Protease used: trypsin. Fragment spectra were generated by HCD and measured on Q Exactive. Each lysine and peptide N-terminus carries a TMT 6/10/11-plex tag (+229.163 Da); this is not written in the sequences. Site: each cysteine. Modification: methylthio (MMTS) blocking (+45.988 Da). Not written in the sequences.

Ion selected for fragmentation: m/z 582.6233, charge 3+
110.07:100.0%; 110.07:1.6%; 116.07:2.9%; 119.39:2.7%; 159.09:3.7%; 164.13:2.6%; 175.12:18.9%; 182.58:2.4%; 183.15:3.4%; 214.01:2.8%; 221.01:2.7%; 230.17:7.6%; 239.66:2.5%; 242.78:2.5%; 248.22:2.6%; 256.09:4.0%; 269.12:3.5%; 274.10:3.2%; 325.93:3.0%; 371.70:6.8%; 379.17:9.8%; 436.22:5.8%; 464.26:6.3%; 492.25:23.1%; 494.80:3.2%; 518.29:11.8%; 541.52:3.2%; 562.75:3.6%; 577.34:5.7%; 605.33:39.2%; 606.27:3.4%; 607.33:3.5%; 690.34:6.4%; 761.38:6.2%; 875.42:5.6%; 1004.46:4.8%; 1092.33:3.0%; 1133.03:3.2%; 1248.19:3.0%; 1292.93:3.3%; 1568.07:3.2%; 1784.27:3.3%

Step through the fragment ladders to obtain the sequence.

At charge 3+, a precursor m/z of 582.6233 gives a neutral mass of 1744.848 Da.

y ladder (C-terminus first), start = water + proton (19.018):
y1 175.12: +156.10 = R
y? 518.29: +343.17 = residues left unassigned
y? 690.34: +172.05 = maybe D + G; order not shown
y? 761.38: +71.04 = A
y? 875.42: +114.04 = N
y? 1004.46: +129.04 = E
Mass difference, last y ion to MH+: 741.40 = residues left unassigned

b series (read from the N-terminus; start 1.007, a proton):
b1 379.17: +378.16 = C(+45.99) with the terminal +229.16
b2 492.25: +113.08 = L/I
b3 605.33: +113.08 = L/I

From b 605.33, y 1004.46 and the neutral mass: 137.07 = H

From these steps alone: CLLHENA[172.05 Da][343.17 Da]R. Any L could be I.

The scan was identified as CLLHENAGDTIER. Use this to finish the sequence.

The gap of 172.05 is GD, calculated 172.048.
The gap of 343.17 is TIE, calculated 343.174.
The peptide's calculated mass is 1744.844 Da.

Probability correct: 99%
Ion assignments:
  110.07 immonium H
  175.12 y1
  230.17 intact tag
  256.09 internal GDT-H2O
  274.10 internal GDT
  371.70 b4^2
  379.17 b1
  436.22 b5^2
  464.26 a2
  492.25 b2
  518.29 y4
  562.75 y10-NH3^2
  577.34 a3
  605.33 b3
  606.27 b9-NH3^2
  690.34 y6
  761.38 y7
  875.42 y8
  1004.46 y9